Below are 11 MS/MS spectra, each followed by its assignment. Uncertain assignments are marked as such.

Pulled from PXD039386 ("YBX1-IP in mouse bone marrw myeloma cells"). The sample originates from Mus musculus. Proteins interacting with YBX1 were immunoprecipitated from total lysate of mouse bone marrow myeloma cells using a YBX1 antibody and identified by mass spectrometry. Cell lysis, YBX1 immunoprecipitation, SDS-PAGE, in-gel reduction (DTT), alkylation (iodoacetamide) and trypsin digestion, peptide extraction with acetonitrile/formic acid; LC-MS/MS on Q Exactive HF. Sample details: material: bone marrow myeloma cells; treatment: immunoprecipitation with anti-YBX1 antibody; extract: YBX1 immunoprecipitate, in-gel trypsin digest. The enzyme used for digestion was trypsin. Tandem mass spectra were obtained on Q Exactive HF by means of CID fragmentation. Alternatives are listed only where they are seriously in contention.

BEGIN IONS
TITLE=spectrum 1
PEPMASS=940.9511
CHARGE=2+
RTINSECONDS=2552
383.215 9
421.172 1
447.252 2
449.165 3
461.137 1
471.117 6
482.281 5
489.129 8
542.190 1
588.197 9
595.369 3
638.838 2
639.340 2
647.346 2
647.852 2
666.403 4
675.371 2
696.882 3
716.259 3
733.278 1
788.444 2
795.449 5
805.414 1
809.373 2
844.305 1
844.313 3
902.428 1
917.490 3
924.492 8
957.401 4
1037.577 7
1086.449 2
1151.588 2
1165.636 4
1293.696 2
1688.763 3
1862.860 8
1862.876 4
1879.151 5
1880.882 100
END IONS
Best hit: C[Pyro-carbamidomethyl]ESEVQQLEEALVHAR (prob. 0.70)
Precursor neutral mass: 1879.888 Da
Annotated peaks: y3+ 383.215; y4+ 482.281; y5+ 595.369; y6+ 666.403; y7+ 795.449; y8+ 924.492; y9+ 1037.577; y10+ 1165.636; y11+ 1293.696; y11++ 647.346; y12++ 696.882; b4+ 489.129; b5+ 588.197; b6+ 716.259; b7+ 844.313; b8+ 957.401; b9+ 1086.449; y11-NH3++ 638.838; b4-H2O+ 471.117; b14-H2O++ 809.373; b15-H2O+ 1688.763; a4+ 461.137; precursor+ 1880.882; y11-NH3++ M+1 639.340; y11++ M+1 647.852

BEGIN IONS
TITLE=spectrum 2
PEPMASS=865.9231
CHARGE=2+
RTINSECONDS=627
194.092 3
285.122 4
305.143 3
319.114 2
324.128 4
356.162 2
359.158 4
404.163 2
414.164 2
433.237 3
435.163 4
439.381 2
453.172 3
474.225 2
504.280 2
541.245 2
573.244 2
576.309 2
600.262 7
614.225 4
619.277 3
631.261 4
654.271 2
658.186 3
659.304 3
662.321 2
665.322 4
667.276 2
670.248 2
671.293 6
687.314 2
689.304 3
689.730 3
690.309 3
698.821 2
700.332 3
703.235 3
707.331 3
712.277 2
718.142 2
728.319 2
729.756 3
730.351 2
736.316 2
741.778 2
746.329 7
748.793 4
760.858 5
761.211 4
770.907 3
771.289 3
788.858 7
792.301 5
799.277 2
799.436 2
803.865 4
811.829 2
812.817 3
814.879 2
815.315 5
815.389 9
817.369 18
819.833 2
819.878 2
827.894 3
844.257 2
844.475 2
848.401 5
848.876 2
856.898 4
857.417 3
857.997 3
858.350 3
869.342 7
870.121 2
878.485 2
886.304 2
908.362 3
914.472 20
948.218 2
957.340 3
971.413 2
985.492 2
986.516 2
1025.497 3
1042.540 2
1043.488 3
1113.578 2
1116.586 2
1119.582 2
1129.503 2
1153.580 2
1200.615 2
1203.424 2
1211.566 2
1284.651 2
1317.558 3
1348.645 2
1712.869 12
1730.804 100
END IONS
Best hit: VSESQSAGAGPANAATQGK (prob. 0.85)
Modified residues: none | Elemental formula: C69H115N23O29 | Precursor neutral mass: 1729.832 Da
Annotated peaks: y4+ 433.237; y5+ 504.280; y10+ 914.472; y11+ 985.492; y12+ 1042.540; y13+ 1113.578; y14+ 1200.615; b7+ 689.304; b8+ 746.329; b9+ 817.369; y12-NH3+ 1025.497; b6-H2O+ 600.262; b7-H2O+ 671.293; b8-H2O+ 728.319; precursor-H2O++ 856.898; precursor-NH3++ 857.417

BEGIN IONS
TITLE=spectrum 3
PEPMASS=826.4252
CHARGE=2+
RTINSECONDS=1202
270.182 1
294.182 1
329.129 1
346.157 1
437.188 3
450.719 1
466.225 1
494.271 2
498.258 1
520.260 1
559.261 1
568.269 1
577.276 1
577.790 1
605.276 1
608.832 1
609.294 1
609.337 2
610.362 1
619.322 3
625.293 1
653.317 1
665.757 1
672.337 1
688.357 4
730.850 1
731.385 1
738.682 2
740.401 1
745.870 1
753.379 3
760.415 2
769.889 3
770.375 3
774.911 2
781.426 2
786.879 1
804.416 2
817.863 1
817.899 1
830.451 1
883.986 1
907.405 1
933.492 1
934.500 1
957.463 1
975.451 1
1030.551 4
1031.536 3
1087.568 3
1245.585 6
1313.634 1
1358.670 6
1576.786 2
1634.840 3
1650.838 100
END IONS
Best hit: IYC[Carbamidomethyl]K[Carbamidomethyl]PHFNQLFK (prob. 0.70)
Precursor neutral mass: 1650.836 Da
Annotated peaks: y2+ 294.182; y7+ 933.492; y8+ 1030.551; y10++ 688.357; y11++ 769.889; b3+ 437.188; b8++ 559.261; b9+ 1245.585; b10+ 1358.670; b11++ 753.379; b4-NH3+ 605.276; precursor-NH3++ 817.899

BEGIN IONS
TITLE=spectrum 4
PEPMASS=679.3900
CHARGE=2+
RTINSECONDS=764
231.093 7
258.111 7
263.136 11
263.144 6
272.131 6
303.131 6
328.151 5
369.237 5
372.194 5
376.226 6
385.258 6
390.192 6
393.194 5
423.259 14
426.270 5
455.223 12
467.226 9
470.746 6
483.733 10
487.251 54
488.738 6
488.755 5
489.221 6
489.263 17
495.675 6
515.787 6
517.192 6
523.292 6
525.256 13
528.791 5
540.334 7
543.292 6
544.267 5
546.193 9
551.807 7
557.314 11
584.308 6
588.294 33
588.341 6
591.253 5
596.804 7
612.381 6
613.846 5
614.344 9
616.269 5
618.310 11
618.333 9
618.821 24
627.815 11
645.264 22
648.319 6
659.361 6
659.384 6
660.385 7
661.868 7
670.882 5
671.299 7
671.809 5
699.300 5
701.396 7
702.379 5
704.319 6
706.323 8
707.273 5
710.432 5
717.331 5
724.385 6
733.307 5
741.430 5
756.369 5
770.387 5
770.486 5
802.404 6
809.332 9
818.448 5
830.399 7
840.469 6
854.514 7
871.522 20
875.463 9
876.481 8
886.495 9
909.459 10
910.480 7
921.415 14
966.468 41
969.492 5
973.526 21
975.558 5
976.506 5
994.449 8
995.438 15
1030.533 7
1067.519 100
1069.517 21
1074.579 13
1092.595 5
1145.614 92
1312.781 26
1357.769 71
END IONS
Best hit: LVATSK[Carbamidomethyl]ITPQDK (prob. 0.75)
Precursor neutral mass: 1356.765 Da
Annotated peaks: y3+ 390.192; y4+ 487.251; y5+ 588.294; y7+ 886.495; y8+ 973.526; y9+ 1074.579; y10+ 1145.614; b7+ 770.486; b8+ 871.522; y3-H2O+ 372.194; y9-H2O++ 528.791; y11-H2O++ 613.846; precursor-NH3++ 670.882; precursor+ 1357.769

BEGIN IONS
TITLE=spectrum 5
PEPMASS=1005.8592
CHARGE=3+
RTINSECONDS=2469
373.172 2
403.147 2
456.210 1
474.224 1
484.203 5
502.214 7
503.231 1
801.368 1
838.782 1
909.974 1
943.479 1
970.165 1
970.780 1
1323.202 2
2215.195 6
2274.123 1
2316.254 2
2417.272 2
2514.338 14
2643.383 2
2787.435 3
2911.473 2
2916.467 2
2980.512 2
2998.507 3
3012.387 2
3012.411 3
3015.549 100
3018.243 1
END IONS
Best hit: VEGSEPTTPFNLFIGNLNPNK[Carbamidomethyl]SVNELK (prob. 0.20) / VEGSEPTTPFNLFIGNLNPNKSVNE[Carbamidomethyl]LK (prob. 0.10)
Precursor neutral mass: 3014.556 Da
Annotated peaks (best match): y19+ 2215.195; y20+ 2316.254; y21+ 2417.272; y22+ 2514.338; y23+ 2643.383; y25+ 2787.435; y26+ 2916.467; b4+ 373.172; b5+ 502.214; b8+ 801.368; b5-H2O+ 484.203; precursor+ 3015.549; internal EGSE 403.147

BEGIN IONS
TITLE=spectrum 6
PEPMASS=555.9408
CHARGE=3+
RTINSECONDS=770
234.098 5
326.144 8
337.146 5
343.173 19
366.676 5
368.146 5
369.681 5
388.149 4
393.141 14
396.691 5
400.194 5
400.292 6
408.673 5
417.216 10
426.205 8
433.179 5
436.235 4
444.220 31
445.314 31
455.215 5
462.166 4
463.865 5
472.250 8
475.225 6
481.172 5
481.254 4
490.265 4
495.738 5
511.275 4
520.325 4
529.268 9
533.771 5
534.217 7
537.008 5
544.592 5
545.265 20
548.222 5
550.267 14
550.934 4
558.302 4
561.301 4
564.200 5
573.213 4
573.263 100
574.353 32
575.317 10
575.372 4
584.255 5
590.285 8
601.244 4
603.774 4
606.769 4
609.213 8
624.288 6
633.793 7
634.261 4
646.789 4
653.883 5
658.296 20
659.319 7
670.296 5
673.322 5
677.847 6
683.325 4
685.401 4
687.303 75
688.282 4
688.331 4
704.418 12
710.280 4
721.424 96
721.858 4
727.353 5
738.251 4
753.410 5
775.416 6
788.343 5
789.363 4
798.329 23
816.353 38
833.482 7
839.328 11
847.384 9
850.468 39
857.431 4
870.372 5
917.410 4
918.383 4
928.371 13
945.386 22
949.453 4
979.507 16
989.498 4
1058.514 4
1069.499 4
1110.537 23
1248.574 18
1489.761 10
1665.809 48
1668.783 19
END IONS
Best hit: RGETENEEFEK[Carbamidomethyl]LK (prob. 0.65) / RGETENEEFEKLK[Carbamidomethyl] (prob. 0.05)
Precursor neutral mass: 1664.801 Da
Annotated peaks (best match): y3+ 445.314; y4+ 574.353; y5+ 721.424; y6+ 850.468; y7+ 979.507; y7++ 490.265; b3+ 343.173; b4+ 444.220; b5+ 573.263; b6+ 687.303; b7+ 816.353; b7++ 408.673; b8+ 945.386; y6-NH3++ 417.216; y7-H2O++ 481.254; b3-NH3+ 326.144; b4-H2O+ 426.205; b7-H2O+ 798.329; b8-NH3+ 928.371; a5+ 545.265; precursor-NH3+++ 550.267; precursor+ 1665.809; internal FEK[Carbamidomethyl]L 575.317

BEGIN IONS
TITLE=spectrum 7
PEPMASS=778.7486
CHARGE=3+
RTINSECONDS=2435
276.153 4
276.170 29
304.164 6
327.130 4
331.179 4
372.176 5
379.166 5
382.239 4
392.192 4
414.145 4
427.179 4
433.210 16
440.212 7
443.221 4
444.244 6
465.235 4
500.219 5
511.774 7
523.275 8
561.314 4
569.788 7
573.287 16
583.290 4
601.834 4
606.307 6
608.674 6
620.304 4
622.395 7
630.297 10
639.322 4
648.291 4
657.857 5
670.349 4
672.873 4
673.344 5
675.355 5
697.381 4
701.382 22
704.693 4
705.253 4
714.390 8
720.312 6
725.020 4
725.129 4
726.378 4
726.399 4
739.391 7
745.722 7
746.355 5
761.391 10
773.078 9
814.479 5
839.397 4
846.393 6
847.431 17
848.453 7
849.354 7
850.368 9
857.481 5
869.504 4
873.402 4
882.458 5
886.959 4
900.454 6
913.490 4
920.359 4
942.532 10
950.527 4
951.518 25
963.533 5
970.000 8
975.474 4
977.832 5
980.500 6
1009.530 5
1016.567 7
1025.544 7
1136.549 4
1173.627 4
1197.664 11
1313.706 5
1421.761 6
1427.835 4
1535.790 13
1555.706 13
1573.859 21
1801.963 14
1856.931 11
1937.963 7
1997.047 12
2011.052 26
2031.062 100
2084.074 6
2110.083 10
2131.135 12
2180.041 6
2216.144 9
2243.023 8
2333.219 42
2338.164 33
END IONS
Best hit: [Carbamidomethyl]-FVETNLFLEEIQIKEPAEK (prob. 0.70)
Precursor neutral mass: 2333.224 Da
Annotated peaks: y2+ 276.153; y4+ 444.244; y5+ 573.287; y6+ 701.382; y7+ 814.479; y8+ 942.532; y11+ 1313.706; y13+ 1573.859; y16++ 951.518; y17+ 2031.062; b2+ 304.164; b3+ 433.210; b5+ 648.291; b6+ 761.391; b5-H2O+ 630.297; a2+ 276.170; a5+ 620.304; precursor-NH3+++ 773.078; internal LEE 372.176

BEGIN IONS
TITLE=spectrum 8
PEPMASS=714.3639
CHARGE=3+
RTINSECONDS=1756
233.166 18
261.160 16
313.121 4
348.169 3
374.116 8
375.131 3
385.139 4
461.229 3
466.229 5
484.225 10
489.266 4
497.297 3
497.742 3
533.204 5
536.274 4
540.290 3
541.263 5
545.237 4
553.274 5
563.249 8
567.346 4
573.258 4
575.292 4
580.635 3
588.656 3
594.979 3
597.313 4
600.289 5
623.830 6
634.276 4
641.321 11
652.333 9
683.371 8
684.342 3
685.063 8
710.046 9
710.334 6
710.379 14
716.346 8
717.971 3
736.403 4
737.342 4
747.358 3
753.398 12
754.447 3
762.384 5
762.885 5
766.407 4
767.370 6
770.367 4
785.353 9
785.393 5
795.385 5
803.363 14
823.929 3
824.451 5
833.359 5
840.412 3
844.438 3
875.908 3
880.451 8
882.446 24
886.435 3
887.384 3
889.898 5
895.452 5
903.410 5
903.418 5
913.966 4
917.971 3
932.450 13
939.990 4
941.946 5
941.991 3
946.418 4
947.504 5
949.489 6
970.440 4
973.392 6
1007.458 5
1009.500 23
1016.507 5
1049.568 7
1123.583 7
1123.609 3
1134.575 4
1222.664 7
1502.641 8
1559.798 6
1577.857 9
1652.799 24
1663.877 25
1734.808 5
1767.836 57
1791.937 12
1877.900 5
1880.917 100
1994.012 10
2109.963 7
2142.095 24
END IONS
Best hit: FIIDEELFGQTHQH[Carbamidomethyl]ELK (prob. 0.30) / FIIDEELFGQTH[Carbamidomethyl]QHELK (prob. 0.30) / FIIDEELFGQTHQHE[Carbamidomethyl]LK (prob. 0.10)
Precursor neutral mass: 2140.070 Da
Annotated peaks (best match): y7+ 949.489; y9+ 1134.575; y10++ 641.321; y12++ 762.384; y13+ 1652.799; y14+ 1767.836; y15+ 1880.917; y16+ 1994.012; b2+ 261.160; b4+ 489.266; b6+ 747.358; y7-NH3+ 932.450; y14-NH3++ 875.908; b14-H2O+ 1734.808; a2+ 233.166; y12++ M+1 762.885

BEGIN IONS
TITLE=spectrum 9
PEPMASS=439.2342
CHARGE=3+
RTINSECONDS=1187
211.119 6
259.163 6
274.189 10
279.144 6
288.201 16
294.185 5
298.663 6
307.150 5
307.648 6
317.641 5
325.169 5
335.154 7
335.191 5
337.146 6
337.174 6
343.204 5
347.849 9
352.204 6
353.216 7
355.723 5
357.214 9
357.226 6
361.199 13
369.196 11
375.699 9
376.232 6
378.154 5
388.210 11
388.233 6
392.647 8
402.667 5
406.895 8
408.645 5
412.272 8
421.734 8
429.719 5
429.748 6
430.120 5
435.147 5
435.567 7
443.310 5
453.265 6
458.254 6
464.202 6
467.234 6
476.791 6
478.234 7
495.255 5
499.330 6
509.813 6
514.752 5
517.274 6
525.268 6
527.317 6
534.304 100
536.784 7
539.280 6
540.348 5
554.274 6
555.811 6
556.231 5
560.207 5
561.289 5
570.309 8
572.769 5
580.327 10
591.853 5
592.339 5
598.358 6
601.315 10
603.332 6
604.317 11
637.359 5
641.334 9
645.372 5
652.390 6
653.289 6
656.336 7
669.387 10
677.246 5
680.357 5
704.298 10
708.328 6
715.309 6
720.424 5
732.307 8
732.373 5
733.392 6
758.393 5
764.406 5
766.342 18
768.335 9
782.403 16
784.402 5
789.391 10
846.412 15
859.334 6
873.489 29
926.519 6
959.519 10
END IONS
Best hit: KDILGAS[Dehydrated]DPYVR (prob. 0.65) / KDILGASD[Dehydrated]PYVR (prob. 0.25)
Precursor neutral mass: 1314.681 Da
Annotated peaks (best match): y2+ 274.189; y4+ 534.304; y5++ 325.169; y7+ 789.391; y8+ 846.412; b3+ 357.214; b5+ 527.317; b6+ 598.358; b8+ 782.403; y4-NH3+ 517.274; b4-NH3+ 453.265

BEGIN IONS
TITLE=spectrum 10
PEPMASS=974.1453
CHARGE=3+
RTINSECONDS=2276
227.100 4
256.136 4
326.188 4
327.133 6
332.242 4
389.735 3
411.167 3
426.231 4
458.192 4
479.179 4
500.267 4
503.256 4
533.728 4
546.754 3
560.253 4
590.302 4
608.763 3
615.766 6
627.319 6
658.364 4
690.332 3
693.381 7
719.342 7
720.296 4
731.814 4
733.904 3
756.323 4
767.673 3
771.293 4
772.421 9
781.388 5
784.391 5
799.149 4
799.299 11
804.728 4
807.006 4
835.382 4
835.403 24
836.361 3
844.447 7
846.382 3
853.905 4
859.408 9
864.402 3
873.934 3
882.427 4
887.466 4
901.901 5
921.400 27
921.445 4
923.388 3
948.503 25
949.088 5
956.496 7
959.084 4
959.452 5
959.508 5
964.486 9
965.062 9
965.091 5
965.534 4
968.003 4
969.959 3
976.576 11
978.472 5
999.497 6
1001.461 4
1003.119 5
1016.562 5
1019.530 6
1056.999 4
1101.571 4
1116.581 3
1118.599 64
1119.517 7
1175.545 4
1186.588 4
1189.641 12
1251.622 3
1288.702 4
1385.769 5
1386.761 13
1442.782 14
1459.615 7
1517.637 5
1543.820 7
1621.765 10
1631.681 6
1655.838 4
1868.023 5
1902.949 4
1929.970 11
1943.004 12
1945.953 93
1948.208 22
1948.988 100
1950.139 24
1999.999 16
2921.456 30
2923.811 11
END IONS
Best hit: TQLASW[Dioxidation]SDPTEETGPVAGILDTETLEK (prob. 0.35)
Precursor neutral mass: 2919.414 Da
Annotated peaks: y7+ 835.403; y8+ 948.503; y10+ 1118.599; y11+ 1189.641; y12+ 1288.702; y13+ 1385.769; y13++ 693.381; y14+ 1442.782; y15+ 1543.820; y15++ 772.421; y18+ 1902.949; y19+ 1999.999; b6+ 719.342; b8+ 921.400; b10+ 1119.517; y10-NH3+ 1101.571; y16-NH3+ 1655.838; b14-H2O+ 1517.637

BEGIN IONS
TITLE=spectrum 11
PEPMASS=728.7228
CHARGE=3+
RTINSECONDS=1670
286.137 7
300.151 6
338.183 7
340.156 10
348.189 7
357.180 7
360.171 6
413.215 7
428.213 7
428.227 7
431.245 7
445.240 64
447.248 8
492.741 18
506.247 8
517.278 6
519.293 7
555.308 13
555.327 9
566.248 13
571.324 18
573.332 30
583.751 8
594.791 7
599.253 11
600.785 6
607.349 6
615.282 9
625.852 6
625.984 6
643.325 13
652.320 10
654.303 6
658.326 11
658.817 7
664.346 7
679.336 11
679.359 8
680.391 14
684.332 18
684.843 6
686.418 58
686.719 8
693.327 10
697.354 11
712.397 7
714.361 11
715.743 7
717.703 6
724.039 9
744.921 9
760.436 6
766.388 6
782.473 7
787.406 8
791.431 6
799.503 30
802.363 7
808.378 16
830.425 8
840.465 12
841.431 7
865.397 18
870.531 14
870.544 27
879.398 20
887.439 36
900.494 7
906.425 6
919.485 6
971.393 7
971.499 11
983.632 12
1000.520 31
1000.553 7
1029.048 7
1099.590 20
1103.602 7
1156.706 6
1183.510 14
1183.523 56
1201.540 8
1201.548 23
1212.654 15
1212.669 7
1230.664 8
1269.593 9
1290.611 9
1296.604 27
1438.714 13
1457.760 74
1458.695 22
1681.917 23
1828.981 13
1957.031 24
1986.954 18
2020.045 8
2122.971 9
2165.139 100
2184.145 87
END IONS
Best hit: [Carbamidomethyl]-QVQFHQGFGDLAILKPSNK (prob. 0.55) / QVQFH[Carbamidomethyl]QGFGDLAILKPSNK (prob. 0.20)
Precursor neutral mass: 2183.147 Da
Annotated peaks (best match): y3+ 348.189; y4+ 445.240; y5+ 573.332; y6+ 686.418; y7+ 799.503; y8+ 870.544; y9+ 983.632; y13++ 680.391; b3+ 413.215; b5+ 697.354; b10+ 1201.540; b12++ 693.327; y4-NH3+ 428.213; y5-H2O+ 555.327; y7-NH3+ 782.473; b5-H2O+ 679.336; b6-NH3+ 808.378; b7-NH3+ 865.397; b8-H2O++ 506.247; b10-H2O+ 1183.523; b11-H2O+ 1296.604; b12-H2O++ 684.332; b18-H2O+ 2020.045; internal GDLA 357.180